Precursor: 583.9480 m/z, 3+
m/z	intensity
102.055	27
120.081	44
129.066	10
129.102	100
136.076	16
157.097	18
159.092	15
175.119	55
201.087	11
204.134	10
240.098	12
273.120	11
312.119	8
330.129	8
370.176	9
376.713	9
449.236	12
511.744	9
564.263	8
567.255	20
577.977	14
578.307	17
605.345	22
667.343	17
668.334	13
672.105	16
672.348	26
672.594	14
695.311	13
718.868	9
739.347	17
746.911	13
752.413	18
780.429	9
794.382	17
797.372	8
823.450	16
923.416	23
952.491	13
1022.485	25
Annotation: 175.119 (y1), 449.236 (y3), 564.263 (y4), 695.311 (y5), 794.382 (y6), 923.416 (y7), 1022.485 (y8), 511.744 (y8^2), 668.334 (y11^2), 797.372 (y13^2), 157.097 (b2), 129.102 (a2), 201.087 (int. EA), 312.119 (int. EEA-18), 330.129 (int. EEA), 102.055 (imm. E)
Possible sequences:
* GVEEAEIVEVMDHHR - 99%
Modified residues: none
Formula: C73H116N22O26S
Calculated monoisotopic mass: 1748.8152 Da
Mass error: +4.0 ppm
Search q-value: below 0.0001
Protein match: inorganic diphosphatase (Amuc_1225, B2URG5)
Precursor neutral mass: 1748.822 Da
Order taken from the database: G1-V2, A5-I7

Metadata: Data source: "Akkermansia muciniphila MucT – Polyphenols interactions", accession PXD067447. Taxonomy: Akkermansia muciniphila ATCC BAA-835. The sample: strain: MucT (ATCC BAA-835); material: cells; medium: basal medium; treatment: vehicle control; time: 21 h. Digested with trypsin. Instrument = Orbitrap Exploris 480; fragmentation = HCD.